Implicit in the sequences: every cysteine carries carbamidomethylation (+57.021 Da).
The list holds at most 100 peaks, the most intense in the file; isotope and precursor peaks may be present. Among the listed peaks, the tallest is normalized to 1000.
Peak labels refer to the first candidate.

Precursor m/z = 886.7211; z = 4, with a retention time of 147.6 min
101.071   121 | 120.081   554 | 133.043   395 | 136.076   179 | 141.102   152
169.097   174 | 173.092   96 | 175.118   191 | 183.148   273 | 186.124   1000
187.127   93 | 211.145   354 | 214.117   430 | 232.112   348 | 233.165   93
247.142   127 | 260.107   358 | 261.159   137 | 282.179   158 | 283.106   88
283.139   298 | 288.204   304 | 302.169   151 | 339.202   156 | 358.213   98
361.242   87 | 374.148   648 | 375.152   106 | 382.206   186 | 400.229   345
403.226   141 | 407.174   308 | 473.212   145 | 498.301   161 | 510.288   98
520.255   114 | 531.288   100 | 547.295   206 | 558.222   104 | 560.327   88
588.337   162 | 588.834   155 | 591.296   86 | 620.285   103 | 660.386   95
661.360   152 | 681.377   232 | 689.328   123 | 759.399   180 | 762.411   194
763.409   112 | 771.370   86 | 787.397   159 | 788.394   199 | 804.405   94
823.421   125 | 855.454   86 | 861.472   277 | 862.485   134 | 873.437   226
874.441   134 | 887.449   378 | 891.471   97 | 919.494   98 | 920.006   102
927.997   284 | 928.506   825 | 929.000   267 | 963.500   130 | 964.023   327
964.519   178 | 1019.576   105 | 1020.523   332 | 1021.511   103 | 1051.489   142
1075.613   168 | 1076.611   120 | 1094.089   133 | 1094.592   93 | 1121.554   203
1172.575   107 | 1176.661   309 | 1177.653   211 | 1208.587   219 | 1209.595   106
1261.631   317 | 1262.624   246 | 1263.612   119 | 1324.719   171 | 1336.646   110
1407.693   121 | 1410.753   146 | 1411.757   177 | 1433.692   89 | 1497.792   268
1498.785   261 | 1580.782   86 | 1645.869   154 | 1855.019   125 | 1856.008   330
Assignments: 175.118 [y1 +R], 400.229 [y3 +PQ], 547.295 [y4 +F], 660.386 [y5 +L], 1051.489 [y8 +CCA], 1261.631 [y10 +PL], 1433.692 [y12 +AT], 1580.782 [y13 +F], 1645.869 [y29^2], 681.377 [b6], 1019.576 [b9 +PLQ], 510.288 [b9^2], 588.337 [b11^2 +VG], 101.071 [immonium Q], 120.081 [immonium F], 133.043 [immonium C(cam)], 588.834 [b11^2 13C], 1262.624 [y10 13C]
Putative IDs:
1. RPWLGAPLQVGLVGFCLVFATPLCCALFPQR (prob. 90%)
Formula: C165H255N43O38S3
Theoretical neutral mass: 3542.8505 Da
Error: +1.3 ppm
Intensity explained: 18%
Protein: Sideroflexin-3 (Sfxn3, Q91V61)
Precursor neutral mass: 3542.855 Da
Further peaks fit a co-eluting peptide: NVCVFLAPLFSSFTTIVTYHLTK, charge 3, m/z 886.80; its peaks: 214.117 [b2], 361.242 [y3], 374.148 [b3], 498.301 [y4], 620.285 [b5], 762.411 [y6], 804.405 [b7], 1075.613 [y9], 1176.661 [y10], 1410.753 [y12], 1497.792 [y13]

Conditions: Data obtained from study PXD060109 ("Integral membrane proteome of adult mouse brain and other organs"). The sample material stems from Mus musculus. Experimental condition: genotype: wild type; material: spleen; extract: integral membrane fraction (carbonate-extracted); time: adult. Proteolytic enzyme: trypsin.